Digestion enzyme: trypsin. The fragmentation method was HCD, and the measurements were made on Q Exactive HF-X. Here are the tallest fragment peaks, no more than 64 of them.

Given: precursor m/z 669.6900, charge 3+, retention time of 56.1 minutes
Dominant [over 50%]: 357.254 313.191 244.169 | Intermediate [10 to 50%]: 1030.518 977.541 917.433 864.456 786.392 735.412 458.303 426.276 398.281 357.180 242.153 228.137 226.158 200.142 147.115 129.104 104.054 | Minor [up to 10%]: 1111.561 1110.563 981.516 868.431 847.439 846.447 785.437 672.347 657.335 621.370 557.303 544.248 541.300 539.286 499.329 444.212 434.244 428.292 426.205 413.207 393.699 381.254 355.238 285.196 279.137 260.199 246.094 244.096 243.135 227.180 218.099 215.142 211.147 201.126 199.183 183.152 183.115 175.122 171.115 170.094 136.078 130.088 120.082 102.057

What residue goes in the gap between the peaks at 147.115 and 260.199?
Spacing 113.084 -> leucine or isoleucine (L/I), residue mass 113.084.

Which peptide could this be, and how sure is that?
NMKPLSDMLIENYTPLK - 0.99

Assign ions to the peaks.
102.06 [imm E], 104.05 [imm M], 129.10 [y1-H2O], 130.09 [y1-NH3], 136.08 [imm Y], 147.12 [y1], 218.10 [a2], 246.09 [b2], 260.20 [y2], 357.25 [y3], 393.70 [b7++], 413.21 [internal-PLSD], 426.28 [internal-KPLS], 458.30 [y4], 544.25 [internal-PLSDM], 621.37 [y5], 657.34 [internal-PLSDML], 735.41 [y6], 786.39 [b7], 846.45 [y7-H2O], 864.46 [y7], 917.43 [b8], 977.54 [y8], 1030.52 [b9]
Apparently also in the isolation window: NLEIAESFWTK, 2+, precursor 669.35. Ions: 228.14 [b2], 357.18 [b3], 434.24 [y3], 868.43 [y7], 981.52 [y8], 1110.56 [y9]